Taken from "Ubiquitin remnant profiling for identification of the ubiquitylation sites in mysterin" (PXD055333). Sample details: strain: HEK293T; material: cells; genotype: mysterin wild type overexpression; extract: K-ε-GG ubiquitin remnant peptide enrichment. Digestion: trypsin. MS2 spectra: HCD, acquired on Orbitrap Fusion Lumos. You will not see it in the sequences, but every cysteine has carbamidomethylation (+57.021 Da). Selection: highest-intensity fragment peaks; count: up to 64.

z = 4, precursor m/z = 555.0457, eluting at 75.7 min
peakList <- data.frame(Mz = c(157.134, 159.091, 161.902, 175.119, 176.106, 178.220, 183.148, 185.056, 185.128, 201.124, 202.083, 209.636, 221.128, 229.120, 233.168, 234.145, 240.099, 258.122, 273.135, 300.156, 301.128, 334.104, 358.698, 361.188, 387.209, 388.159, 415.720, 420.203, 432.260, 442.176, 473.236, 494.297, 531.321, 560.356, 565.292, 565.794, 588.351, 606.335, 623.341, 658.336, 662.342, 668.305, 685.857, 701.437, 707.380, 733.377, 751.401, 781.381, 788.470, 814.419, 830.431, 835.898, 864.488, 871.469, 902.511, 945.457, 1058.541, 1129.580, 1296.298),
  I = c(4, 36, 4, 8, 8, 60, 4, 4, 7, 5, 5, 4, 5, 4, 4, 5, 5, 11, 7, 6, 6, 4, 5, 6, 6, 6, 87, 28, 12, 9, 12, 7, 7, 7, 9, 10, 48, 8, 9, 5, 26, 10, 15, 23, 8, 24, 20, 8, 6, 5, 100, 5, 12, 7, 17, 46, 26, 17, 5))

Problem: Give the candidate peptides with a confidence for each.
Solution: KVGFVGISNWALDPAK[GG]MNR - almost certain, 99%

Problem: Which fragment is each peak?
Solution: int AL-28 (157.134) | immonium W (159.091) | y1 (175.119) | int AL (185.128) | int IS (201.124) | int SN (202.083) | int LD (229.120) | int WA (258.122) | int NW-28 (273.135) | int ALD (300.156) | int NW (301.128) | int GFVG (361.188) | int SNW (388.159) | y6^2 (415.720) | y3 (420.203) | b4 (432.260) | y7^2 (473.236) | a6 (560.356) | y9^2 (565.292) | y9^2 iso1 (565.794) | b6 (588.351) | y10^2 (658.336) | y4 (662.342) | b13-17^2 (685.857) | b7 (701.437) | y5 (733.377) | b8 (788.470) | y6 (830.431) | b9 (902.511) | y7 (945.457) | y8 (1058.541) | y9 (1129.580)

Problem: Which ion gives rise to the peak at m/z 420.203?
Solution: Peak m/z 420.203 -> y3: the last 3 residues (MNR), charge 1+.

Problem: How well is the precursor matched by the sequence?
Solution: The calculated m/z is 555.0454, so the error is +0.6 ppm.